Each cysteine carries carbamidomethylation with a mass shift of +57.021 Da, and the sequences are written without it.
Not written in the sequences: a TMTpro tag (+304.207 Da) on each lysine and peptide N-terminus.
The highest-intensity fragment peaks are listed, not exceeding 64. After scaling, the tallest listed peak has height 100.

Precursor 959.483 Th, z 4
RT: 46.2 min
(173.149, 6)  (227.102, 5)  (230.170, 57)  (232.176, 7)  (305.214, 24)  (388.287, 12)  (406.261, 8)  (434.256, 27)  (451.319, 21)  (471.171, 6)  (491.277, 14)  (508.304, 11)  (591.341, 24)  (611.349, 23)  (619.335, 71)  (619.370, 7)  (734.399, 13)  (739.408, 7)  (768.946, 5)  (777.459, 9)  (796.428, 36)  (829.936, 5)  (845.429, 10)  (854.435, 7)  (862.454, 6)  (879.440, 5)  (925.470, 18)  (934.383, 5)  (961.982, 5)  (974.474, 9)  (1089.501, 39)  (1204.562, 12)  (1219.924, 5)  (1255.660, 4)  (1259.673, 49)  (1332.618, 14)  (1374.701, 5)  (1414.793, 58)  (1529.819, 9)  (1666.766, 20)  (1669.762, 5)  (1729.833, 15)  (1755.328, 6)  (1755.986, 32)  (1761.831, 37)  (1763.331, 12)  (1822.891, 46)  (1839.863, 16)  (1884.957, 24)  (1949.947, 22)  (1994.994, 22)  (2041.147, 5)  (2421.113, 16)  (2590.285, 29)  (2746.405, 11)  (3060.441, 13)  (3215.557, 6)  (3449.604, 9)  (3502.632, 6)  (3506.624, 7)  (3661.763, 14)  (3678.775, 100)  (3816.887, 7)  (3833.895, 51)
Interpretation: EGQPEEDGKEDQPEEDGKEGQCK 99%
Monoisotopic mass: 3833.9008 Da; Backbone bonds with an ion: 17 of 22; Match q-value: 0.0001; From protein: High mobility group nucleosome-binding domain-containing protein 5 (Hmgn5, Q9JL35); Residues: 309-331; Species: Mus musculus
Ions assigned: int(PE) 227.102, cleaved tag 305.214, a1 406.261, b1 434.256, y1 451.319, int(PEED) 471.171, b2 491.277, a3 591.341, y2 611.349, b3 619.335, int(GKE) 619.370, int(EDGK) 734.399, y3 739.408, y4 796.428, y9++ 829.936, b5 845.429, b10++ 854.435, y5 925.470, b6 974.474, b7 1089.501, y7 1414.793, y8 1529.819, b11 1822.891, y11 1884.957, y12-H2O 1994.994, b16 2421.113, y16 2746.405

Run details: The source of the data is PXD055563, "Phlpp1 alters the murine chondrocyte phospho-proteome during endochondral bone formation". Origin (species): Mus musculus. Conditions of this sample: material: chondrocytes; extract: total protein (unenriched); fraction: 10. Protease: trypsin. Source instrument: Orbitrap Fusion Lumos.